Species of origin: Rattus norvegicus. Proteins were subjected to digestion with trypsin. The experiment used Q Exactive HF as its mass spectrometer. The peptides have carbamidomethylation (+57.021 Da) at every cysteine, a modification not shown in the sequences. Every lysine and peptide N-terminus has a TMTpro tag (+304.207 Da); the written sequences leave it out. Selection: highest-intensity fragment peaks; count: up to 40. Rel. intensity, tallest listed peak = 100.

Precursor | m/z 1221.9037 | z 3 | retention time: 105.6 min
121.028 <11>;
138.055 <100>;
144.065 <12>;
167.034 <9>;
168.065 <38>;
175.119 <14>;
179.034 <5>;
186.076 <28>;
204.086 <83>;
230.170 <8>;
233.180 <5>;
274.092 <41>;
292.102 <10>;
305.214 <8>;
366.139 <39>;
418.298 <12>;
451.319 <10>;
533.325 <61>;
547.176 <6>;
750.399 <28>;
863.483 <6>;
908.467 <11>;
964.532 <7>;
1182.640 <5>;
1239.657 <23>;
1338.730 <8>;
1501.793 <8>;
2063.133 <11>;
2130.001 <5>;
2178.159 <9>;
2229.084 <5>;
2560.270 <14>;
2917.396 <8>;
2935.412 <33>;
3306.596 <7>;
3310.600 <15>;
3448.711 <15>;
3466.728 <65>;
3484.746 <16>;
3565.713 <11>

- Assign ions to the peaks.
  y1 at 175.119, y6 at 750.399, y7 at 863.483, y8 at 964.532, y10 at 1182.640, y11 at 1239.657, y12 at 1338.730, y13 at 1501.793, y15 at 2063.133, y16 at 2178.159, b1 at 418.298, b2 at 533.325, b5 at 908.467, cleaved tag at 305.214

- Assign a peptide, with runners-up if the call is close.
    LDPYDS[Phospho]S[Phospho]EDDKEYVGFATLPNQVHR [95%]

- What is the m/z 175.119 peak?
  The annotation at m/z 175.119 is y1, which stands for the last residue (R), charge 1+.